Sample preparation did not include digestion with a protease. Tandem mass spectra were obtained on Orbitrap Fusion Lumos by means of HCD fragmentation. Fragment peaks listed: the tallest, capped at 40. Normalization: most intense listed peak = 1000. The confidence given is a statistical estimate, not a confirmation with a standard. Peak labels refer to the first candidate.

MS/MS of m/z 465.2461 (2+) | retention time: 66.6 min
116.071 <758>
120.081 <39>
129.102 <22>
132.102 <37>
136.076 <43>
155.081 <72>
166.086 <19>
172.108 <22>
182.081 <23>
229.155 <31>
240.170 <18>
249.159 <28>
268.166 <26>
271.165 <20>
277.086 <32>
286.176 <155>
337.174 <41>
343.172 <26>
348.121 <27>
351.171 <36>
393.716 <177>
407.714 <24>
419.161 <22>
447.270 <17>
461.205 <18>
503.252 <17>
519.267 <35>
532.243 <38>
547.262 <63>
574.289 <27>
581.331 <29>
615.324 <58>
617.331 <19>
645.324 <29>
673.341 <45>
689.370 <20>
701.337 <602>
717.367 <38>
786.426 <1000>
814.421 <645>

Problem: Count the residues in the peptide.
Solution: Peptide length = 9 residues.

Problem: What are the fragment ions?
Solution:
y(1) +P: 116.071
y(2) +L: 229.155
y(3) +G: 286.176
b(3) +GER: 343.172
b(5) +GF: 547.262
b(7) +PG: 701.337
b(7)²⁺: 351.171
b(8) +L: 814.421
b(8)²⁺: 407.714
y(3)-H2O: 268.166
a(5): 519.267
a(7): 673.341
a(8): 786.426
PG internal: 155.081
imm F: 120.081

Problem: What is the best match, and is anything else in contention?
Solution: {"GERGFPGLP": "probable"}

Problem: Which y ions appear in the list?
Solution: y1, y2 and y3.